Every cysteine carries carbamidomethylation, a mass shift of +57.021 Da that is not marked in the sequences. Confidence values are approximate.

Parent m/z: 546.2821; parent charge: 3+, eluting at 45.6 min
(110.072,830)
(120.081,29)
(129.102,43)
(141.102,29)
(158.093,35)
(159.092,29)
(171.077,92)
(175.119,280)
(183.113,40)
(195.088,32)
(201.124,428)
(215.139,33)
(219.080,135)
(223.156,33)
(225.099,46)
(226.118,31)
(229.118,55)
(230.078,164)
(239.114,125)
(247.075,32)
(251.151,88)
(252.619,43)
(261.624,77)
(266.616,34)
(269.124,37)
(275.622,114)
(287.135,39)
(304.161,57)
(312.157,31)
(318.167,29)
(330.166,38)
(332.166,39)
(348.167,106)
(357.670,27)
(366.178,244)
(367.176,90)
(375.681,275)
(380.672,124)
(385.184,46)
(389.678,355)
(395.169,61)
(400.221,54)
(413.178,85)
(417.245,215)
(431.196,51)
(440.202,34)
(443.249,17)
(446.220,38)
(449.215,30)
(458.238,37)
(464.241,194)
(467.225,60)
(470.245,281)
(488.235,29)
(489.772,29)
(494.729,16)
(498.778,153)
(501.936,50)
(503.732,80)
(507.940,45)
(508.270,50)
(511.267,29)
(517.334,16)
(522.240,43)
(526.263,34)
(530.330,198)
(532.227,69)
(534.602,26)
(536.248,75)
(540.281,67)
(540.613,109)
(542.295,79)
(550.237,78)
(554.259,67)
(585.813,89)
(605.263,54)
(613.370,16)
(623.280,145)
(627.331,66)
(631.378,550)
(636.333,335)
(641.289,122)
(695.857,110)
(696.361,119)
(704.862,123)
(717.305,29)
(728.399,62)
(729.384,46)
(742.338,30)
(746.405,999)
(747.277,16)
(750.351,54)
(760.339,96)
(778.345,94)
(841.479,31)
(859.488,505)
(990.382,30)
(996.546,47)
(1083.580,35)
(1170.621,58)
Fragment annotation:
- H immonium, 110.072
- y1-NH3, 158.093
- y1, 175.119
- a2, 201.124
- TL internal, 215.139
- LH-CO internal, 223.156
- SH internal, 225.099
- b2, 229.118
- HT internal, 239.114
- LH internal, 251.151
- y2-NH3, 287.135
- y2, 304.161
- LDT-H2O internal, 312.157
- LDT internal, 330.166
- b3-H2O, 348.167
- b3, 366.178
- b7-H2O(2+), 380.672
- b7(2+), 389.678
- y3-NH3, 400.221
- HTSS internal, 413.178
- y3, 417.245
- LDTL internal, 443.249
- b8(2+), 446.220
- b4-H2O, 449.215
- b4, 467.225
- y12(3+), 470.245
- y8-H2O(2+), 489.772
- b9-H2O(2+), 494.729
- y8(2+), 498.778
- b9(2+), 503.732
- y13(3+), 507.940
- y13(3+) M+1, 508.270
- a5, 526.263
- y4, 530.330
- b5-H2O, 536.248
- precursor-H2O(3+), 540.281
- precursor-H2O(3+) M+1, 540.613
- y9(2+), 542.295
- b5, 554.259
- y10(2+), 585.813
- y5-H2O, 613.370
- b6-H2O, 623.280
- y11-H2O(2+), 627.331
- y5, 631.378
- y11(2+), 636.333
- b6, 641.289
- y12-H2O(2+), 695.857
- y12-H2O(2+) M+1, 696.361
- y12(2+), 704.862
- y6-H2O, 728.399
- y6-NH3, 729.384
- y6, 746.405
- a7, 750.351
- b7-H2O, 760.339
- b7, 778.345
- y7-H2O, 841.479
- y7, 859.488
- y8, 996.546
- y9, 1083.580
- y10, 1170.621
Assignment: DLHTSSHLDTLLER
Confidence in the match: 99%
Elemental formula: C69H113N21O25
Mass error: +1.7 ppm
Explained intensity: 78%
Protein: Serine/threonine-protein phosphatase 6 regulatory subunit 1 (PPP6R1, Q9UPN7)
Location: 6-19
Neutral mass: 1635.824 Da
Order not shown by the fragments: none

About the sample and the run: Organism: Homo sapiens. Tandem mass spectra were obtained by HCD.